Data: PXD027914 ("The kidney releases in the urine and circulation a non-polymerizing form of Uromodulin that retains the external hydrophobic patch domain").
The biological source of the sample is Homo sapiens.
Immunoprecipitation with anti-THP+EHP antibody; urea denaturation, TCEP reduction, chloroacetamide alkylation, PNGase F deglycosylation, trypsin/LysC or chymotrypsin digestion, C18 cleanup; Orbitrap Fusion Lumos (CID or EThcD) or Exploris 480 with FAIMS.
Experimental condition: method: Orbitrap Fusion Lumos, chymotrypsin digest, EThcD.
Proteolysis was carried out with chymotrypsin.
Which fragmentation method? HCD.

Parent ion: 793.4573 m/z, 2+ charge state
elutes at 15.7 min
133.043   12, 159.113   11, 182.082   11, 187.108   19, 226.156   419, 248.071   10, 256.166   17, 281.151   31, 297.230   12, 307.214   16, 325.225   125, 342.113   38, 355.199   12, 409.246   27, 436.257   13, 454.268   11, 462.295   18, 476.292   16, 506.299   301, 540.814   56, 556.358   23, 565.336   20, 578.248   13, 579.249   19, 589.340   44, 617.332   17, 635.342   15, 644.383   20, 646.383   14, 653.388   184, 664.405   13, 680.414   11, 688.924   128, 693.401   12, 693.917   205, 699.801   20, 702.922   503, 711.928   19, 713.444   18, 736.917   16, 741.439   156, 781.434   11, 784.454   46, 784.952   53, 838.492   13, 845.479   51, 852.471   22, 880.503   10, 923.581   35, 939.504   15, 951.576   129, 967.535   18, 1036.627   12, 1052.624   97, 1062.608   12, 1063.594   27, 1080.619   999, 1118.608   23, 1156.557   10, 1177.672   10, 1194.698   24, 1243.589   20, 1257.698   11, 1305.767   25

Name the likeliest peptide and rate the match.
ISKARGQPLEPKVY
Match confidence: 0.99

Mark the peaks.
mz,ion
182.082,y1
226.156,int(PK)
281.151,y2
325.225,int(PKV)
355.199,int(EPK)
409.246,y3
454.268,int(EPKV)
476.292,b9 2+
506.299,y4
540.814,b10 2+
556.358,b5
565.336,int(PLEPK)
589.340,b11 2+
617.332,y5-H2O
635.342,y5
644.383,b12-H2O 2+
653.388,b12 2+
664.405,int(PLEPKV)
693.401,y12 2+
693.917,b13-H2O 2+
702.922,b13 2+
713.444,a7
736.917,y13 2+
741.439,b7
784.454,precursor-H2O 2+
784.952,precursor-NH3 2+
838.492,b8
845.479,y7
923.581,a9
951.576,b9
1052.624,a10
1062.608,b10-H2O
1063.594,b10-NH3
1080.619,b10
1177.672,b11
1257.698,y11
1305.767,b12

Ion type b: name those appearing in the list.
b5, b7, b8, b9, b10, b11, b12 and b13.

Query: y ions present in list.
y1, y2, y3, y4, y5, y7, y11, y12 and y13.

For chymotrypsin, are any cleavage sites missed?
1, located after L9.